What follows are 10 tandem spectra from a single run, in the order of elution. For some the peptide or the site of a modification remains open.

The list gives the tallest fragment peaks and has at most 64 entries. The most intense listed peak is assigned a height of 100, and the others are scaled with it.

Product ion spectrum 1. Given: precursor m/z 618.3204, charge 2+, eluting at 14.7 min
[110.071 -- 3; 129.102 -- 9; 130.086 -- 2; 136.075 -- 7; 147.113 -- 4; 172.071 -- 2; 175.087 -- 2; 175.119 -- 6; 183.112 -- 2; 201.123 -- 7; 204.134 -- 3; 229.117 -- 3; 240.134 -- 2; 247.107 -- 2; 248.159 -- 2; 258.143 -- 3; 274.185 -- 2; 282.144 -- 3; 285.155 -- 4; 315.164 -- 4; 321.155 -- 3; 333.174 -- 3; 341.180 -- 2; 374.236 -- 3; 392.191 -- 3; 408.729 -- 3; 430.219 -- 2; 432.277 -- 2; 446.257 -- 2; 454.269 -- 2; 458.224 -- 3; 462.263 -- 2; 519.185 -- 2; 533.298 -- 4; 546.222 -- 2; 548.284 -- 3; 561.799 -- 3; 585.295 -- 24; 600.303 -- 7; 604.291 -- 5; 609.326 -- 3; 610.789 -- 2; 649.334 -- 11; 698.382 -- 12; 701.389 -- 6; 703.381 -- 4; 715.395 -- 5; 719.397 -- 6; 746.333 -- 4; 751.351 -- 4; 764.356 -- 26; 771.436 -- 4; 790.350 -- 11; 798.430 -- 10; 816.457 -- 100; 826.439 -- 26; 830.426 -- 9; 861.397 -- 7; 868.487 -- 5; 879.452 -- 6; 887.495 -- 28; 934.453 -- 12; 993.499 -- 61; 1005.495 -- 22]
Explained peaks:
175.119	y1 +R
274.185	y2 +V
462.263	y4 +ST
533.298	y5 +A
719.397	y7 +SV
816.457	y8 +P
408.729	y8++
887.495	y9 +A
861.397	b10
701.389	y7-H2O
798.430	y8-H2O
240.134	SVA-H2O internal
258.143	SVA internal
136.075	immonium Y
Candidates:
1) GAGYAPSVASTVR (95%)
Chemical formula: C53H86N16O18; Calculated monoisotopic mass: 1234.6306 Da; Order not fixed by the main ion series: G1-Y4, S7-V8

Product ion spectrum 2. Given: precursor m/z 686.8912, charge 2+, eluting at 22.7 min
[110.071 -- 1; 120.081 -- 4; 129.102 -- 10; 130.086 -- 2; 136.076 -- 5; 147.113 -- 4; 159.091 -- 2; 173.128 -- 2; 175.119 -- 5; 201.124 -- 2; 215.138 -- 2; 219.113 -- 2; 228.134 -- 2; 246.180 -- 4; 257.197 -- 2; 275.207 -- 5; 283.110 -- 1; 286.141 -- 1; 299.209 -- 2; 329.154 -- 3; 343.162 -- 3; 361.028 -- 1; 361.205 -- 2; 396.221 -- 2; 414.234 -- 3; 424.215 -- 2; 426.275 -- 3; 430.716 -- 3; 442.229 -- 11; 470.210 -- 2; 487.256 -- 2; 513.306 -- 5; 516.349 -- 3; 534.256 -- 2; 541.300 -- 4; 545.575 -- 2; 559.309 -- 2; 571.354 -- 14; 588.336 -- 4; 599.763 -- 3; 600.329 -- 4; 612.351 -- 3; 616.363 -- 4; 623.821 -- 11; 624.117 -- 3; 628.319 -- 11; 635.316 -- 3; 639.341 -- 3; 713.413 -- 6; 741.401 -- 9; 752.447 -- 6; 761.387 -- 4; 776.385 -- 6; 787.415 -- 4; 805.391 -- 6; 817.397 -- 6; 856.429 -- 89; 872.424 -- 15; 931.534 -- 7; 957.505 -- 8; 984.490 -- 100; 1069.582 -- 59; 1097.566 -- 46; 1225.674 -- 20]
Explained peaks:
147.113	y1 +K
275.207	y2 +K
516.349	y4 +QI
329.154	b3 +GRD
628.319	b5 +WI
741.401	b6 +I
856.429	b7 +D
984.490	b8 +Q
1097.566	b9 +I
1225.674	b10 +K
129.102	y1-H2O
130.086	y1-NH3
257.197	y2-H2O
513.306	y8-H2O++
713.413	a6
1069.582	a9
159.091	immonium W
Candidates:
1) GRDWIIDQIKK with an M+1 precursor (85%)
2) other (15%)
Chemical formula: C62H102N18O17; Calculated monoisotopic mass: 1370.7670 Da; Order not fixed by the main ion series: G1-D3, W4-I5

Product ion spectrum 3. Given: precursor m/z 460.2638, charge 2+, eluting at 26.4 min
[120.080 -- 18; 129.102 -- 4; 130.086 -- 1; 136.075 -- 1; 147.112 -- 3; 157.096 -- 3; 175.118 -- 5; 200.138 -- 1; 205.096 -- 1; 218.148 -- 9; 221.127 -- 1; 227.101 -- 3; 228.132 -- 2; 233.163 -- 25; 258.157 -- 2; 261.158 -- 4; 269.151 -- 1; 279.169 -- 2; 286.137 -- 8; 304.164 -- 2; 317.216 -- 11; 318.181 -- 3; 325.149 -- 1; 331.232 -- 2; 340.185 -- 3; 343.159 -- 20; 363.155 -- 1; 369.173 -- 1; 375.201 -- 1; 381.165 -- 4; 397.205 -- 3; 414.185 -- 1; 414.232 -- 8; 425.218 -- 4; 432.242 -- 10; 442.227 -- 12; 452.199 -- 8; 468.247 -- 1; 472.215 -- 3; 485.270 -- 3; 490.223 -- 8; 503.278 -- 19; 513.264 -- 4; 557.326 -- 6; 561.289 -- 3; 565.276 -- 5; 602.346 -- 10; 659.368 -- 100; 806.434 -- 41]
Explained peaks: no assignments
Candidates: not identified

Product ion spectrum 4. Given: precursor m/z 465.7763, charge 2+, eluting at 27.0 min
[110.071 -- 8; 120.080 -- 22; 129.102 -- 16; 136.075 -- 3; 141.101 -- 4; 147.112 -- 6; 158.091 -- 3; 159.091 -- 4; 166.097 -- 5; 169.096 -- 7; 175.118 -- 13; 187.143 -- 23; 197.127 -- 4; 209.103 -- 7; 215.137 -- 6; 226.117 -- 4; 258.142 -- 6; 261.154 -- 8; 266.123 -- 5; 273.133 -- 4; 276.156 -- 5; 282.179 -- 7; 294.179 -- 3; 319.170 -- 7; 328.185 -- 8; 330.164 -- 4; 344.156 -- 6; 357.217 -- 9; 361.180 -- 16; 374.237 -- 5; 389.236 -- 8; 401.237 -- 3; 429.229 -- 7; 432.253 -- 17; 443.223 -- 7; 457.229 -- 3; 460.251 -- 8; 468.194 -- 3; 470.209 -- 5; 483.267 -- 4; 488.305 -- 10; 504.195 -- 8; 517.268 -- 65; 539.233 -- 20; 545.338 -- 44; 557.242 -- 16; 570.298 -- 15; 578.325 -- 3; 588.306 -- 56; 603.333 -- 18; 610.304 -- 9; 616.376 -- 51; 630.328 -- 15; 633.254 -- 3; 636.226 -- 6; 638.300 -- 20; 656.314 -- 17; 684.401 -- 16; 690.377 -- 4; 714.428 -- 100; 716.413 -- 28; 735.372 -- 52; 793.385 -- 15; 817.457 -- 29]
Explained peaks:
147.112	y1 +K
276.156	y2 +E
389.236	y3 +I
488.305	y4 +V
603.333	y5 +D
716.413	y6 +L
817.457	y7 +T
215.137	b2 +LT
129.102	y1-H2O
258.142	y2-H2O
197.127	b2-H2O
187.143	a2
Candidates:
1) LTLDVIEK (99%)
Chemical formula: C42H75N9O14; Calculated monoisotopic mass: 929.5433 Da; Order not fixed by the main ion series: none

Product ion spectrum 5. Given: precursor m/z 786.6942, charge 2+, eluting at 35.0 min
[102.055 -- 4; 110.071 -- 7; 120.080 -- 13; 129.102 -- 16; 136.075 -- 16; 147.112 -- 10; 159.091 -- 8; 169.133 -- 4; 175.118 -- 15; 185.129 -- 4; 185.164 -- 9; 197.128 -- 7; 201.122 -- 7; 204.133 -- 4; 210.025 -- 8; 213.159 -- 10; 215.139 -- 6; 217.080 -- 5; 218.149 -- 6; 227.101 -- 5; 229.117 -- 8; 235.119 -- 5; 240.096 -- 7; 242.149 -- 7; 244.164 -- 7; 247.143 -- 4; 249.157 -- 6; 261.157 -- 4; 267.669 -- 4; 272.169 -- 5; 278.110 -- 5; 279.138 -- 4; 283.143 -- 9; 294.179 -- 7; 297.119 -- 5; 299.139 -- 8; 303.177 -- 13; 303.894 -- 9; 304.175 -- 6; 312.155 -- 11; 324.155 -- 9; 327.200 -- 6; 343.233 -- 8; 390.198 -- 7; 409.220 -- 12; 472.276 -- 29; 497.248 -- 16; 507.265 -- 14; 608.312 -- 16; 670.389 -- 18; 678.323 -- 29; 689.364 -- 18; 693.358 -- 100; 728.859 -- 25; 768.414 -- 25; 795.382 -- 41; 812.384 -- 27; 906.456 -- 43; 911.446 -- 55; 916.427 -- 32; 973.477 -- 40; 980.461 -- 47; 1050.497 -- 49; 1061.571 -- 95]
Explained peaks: no assignments
Candidates: no confident match

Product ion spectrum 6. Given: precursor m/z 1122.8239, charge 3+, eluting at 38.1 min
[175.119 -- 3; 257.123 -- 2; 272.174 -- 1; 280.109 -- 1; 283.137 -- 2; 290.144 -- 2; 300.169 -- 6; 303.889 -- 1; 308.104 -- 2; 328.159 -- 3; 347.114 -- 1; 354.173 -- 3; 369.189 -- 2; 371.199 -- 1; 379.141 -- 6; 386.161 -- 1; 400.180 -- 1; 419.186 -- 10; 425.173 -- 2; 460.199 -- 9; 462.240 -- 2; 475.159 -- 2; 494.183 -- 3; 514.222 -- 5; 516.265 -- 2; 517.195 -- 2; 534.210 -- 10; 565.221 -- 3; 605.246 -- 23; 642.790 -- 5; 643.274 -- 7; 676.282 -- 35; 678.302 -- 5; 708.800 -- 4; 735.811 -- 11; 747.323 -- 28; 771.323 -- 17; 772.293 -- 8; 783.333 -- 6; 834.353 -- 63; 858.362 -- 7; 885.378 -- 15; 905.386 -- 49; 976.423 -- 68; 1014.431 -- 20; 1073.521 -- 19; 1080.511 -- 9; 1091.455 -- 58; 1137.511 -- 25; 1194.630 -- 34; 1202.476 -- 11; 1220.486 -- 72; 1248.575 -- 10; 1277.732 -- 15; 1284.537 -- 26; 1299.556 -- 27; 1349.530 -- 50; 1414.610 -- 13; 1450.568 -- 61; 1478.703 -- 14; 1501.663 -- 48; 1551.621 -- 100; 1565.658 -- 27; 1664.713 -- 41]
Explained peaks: no assignments
Candidates: not identified

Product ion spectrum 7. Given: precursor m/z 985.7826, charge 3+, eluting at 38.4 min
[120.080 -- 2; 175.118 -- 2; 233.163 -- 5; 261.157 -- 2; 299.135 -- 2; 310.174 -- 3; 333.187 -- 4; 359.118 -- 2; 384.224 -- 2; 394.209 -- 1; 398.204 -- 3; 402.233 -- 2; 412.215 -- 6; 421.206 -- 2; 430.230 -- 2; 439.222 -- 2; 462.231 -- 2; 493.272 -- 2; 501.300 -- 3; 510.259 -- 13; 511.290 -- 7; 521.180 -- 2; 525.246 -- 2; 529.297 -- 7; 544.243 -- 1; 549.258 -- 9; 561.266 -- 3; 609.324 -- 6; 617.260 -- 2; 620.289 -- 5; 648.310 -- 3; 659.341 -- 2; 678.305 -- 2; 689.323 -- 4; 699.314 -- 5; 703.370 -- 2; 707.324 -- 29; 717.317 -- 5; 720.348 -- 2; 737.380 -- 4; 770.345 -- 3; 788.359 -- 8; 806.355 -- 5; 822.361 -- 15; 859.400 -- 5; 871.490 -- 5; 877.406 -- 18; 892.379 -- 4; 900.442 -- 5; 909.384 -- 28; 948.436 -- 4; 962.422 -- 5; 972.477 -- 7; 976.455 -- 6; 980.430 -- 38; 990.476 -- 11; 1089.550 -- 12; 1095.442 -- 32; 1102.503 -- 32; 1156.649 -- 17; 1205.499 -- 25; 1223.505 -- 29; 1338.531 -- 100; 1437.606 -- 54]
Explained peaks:
310.174	y2 +YK
439.222	y3 +E
510.259	y4 +A
609.324	y5 +V
737.380	y6 +Q
900.442	y7 +Y
1102.503	y9 +DS
972.477	y17++
261.157	b2 +IF
421.206	y3-H2O
720.348	y6-NH3
233.163	a2
120.080	immonium F
Candidates:
1) IFTNEDYESHQFSAAIDSYQVAEYK (90%)
Chemical formula: C133H187N31O46; Calculated monoisotopic mass: 2954.3246 Da; Order not fixed by the main ion series: I1-F2, T3-E8, S9-I16, D17-S18, Y24-K25

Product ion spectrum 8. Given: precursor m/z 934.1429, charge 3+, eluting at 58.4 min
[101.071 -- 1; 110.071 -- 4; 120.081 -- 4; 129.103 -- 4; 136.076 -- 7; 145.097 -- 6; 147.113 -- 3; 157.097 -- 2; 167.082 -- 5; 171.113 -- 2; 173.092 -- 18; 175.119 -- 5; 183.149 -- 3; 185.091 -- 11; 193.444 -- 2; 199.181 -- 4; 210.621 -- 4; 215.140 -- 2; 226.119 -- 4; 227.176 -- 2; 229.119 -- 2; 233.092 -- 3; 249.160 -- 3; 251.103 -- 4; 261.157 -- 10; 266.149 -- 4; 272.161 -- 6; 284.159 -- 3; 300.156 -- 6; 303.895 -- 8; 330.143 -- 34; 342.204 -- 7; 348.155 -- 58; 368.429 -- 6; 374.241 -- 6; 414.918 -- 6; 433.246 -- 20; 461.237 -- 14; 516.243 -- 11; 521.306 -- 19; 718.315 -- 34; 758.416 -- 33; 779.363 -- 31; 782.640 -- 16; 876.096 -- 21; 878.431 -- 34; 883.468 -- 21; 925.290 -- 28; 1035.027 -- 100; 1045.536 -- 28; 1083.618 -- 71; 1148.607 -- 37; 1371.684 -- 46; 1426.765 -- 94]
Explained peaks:
147.113	y1 +K
261.157	y2 +N
374.241	y3 +L
521.306	y4 +F
1035.027	y17++
173.092	b2 +TA
272.161	b3 +V
129.103	y1-H2O
1371.684	y11-NH3
145.097	a2
266.149	VPS-H2O internal
284.159	VPS internal
348.155	PSY internal
101.071	immonium Q
110.071	immonium H
120.081	immonium F
136.076	immonium Y
Candidates:
1) TAVPSYLPSVSYFQNNFHNIFLNK (90%)
Chemical formula: C132H190N32O36; Calculated monoisotopic mass: 2799.4021 Da; Order not fixed by the main ion series: T1-A2, P4-L7, P8-I20

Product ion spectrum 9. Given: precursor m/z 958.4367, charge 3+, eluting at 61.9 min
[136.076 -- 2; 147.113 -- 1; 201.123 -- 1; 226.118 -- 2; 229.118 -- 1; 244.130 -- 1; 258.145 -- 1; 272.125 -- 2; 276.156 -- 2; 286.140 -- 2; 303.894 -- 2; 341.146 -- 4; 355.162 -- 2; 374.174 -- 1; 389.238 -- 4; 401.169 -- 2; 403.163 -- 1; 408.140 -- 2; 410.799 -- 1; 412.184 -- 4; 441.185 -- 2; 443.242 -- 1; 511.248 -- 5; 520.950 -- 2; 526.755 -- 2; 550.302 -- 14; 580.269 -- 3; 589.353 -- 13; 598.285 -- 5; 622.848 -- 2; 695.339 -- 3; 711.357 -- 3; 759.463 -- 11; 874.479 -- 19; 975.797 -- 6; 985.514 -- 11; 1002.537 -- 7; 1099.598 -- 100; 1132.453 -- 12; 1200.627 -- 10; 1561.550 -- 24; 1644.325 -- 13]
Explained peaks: no assignments
Candidates: unknown

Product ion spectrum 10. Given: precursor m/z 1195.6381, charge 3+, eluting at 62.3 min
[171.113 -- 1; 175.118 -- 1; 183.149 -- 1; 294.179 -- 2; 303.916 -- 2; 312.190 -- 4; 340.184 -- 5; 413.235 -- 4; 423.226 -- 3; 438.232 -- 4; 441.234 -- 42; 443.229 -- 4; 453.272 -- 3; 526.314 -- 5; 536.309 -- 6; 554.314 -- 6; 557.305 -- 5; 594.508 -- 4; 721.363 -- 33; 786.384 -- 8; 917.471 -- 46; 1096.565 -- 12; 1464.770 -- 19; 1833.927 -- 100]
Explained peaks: no assignments
Candidates: no confident match

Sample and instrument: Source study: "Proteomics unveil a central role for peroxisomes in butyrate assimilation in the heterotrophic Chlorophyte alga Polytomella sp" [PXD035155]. Taxon: Polytomella sp. SAG 198.80. The study asks which metabolic pathways let the non-photosynthetic green alga Polytomella sp. assimilate butyrate, a volatile fatty acid found in dark fermentation effluents. Cells were grown on acetate or butyrate at 1 gC/L, sampled in exponential phase and compared by label-free quantitative proteomics, with three biological replicates per carbon source. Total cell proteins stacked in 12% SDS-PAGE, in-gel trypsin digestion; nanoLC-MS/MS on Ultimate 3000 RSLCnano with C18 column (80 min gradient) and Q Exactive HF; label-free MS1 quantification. The sample: strain: SAG 198.80; material: cells; medium: HAP medium with acetate (1 gC/L); time: exponential growth phase. Cleaved with trypsin. Run on Q Exactive HF.